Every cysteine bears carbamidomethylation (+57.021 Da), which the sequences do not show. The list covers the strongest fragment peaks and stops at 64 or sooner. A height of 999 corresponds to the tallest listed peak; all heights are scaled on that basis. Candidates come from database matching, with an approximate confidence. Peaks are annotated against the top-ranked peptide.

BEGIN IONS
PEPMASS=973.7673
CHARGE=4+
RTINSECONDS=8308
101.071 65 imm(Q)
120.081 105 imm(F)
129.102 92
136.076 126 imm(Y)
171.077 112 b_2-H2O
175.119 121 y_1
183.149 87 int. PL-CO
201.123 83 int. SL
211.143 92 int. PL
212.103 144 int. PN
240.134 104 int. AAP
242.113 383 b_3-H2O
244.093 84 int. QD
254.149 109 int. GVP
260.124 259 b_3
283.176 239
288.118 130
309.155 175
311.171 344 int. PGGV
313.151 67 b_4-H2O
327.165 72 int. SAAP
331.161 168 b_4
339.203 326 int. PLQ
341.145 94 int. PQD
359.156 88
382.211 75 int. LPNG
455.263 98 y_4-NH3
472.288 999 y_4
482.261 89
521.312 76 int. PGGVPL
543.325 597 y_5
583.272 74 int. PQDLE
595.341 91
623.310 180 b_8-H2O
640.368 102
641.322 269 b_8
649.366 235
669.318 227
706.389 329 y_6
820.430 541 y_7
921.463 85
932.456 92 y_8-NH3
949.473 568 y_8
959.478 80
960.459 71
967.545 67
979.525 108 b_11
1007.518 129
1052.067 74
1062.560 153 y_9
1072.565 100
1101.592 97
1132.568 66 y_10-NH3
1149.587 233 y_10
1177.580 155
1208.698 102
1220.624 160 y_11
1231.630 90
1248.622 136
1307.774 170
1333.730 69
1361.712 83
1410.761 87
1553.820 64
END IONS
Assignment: TSAAPGGVPLQPQDLEFTK(+27.99)LPNGLVIASLENYAPLSR
Confidence in the match: doubtful, 15%
Alternatives: TSAAPGGVPLQPQDLEFTKLPNGLVIAS(+27.99)LENYAPLSR [doubtful, 10%]; TSAAPGGVPLQPQDLEFT(+27.99)KLPNGLVIASLENYAPLSR [doubtful, 5%]
These differ only in where the modification sits.
Neutral mass: 3891.040 Da

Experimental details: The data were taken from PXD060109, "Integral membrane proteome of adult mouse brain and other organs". The sample is from Mus musculus. The sample: genotype: wild type; material: heart; extract: integral membrane fraction (carbonate-extracted); time: adult. Proteins were proteolysed with trypsin.